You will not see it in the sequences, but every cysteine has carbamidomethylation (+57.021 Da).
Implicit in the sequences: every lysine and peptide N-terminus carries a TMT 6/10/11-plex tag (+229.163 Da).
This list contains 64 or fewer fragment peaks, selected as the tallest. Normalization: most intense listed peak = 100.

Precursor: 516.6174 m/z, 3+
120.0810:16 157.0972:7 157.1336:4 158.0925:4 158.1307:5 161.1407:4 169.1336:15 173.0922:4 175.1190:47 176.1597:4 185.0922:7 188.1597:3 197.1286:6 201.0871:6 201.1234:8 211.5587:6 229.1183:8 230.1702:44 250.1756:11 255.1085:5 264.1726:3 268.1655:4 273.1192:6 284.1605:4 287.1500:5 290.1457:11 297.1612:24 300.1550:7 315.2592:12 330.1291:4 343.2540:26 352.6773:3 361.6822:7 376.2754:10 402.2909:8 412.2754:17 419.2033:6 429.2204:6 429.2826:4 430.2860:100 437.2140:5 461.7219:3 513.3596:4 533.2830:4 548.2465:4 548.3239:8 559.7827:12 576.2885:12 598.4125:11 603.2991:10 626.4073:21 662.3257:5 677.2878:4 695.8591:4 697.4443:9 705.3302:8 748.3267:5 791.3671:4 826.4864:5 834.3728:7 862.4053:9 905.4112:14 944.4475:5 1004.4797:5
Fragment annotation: 175.1190 -> y1 | 290.1457 -> y2 | 297.1612 -> y4++ | 361.6822 -> y5++ | 461.7219 -> y7++ | 559.7827 -> y9++ | 603.2991 -> y10++ | 343.2540 -> b1 | 430.2860 -> b2 | 626.4073 -> b4 | 697.4443 -> b5 | 826.4864 -> b6 | 158.0925 -> y1-NH3 | 273.1192 -> y2-NH3 | 429.2204 -> y3-NH3 | 576.2885 -> y4-NH3 | 705.3302 -> y5-NH3 | 352.6773 -> y5-H2O++ | 834.3728 -> y6-NH3 | 905.4112 -> y7-NH3 | 1004.4797 -> y8-NH3 | 412.2754 -> b2-H2O | 315.2592 -> a1 | 402.2909 -> a2 | 598.4125 -> a4 | 157.0972 -> int SP-CO | 169.1336 -> int PV-CO | 173.0922 -> int AE-CO | 185.0922 -> int SP | 197.1286 -> int PV | 201.0871 -> int AE | 268.1655 -> int PVA | 284.1605 -> int SPV | 300.1550 -> int VAE | 330.1291 -> int AEE | 419.2033 -> int FRD | 548.2465 -> int EFRD | 120.0810 -> immonium F | 230.1702 -> cleaved tag
Putative IDs:
1. LSPVAEEFRDR: firm
PTMs: only the fixed ones
Chemical formula: C65[13C]4H111N18[15N]O21
Matched intensity: 79%
Cleavages seen: 8 of 10
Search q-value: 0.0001
Protein: Apolipoprotein A-I (Apoa1, Q00623)
Taxon: Mus musculus
Observed mass: 1546.830 Da

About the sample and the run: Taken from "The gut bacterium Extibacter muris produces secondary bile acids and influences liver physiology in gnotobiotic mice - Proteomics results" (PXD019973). Sampled organism(s): Mus musculus. Sample details: material: liver. Digestion enzyme: trypsin. The instrument used was Q Exactive HF.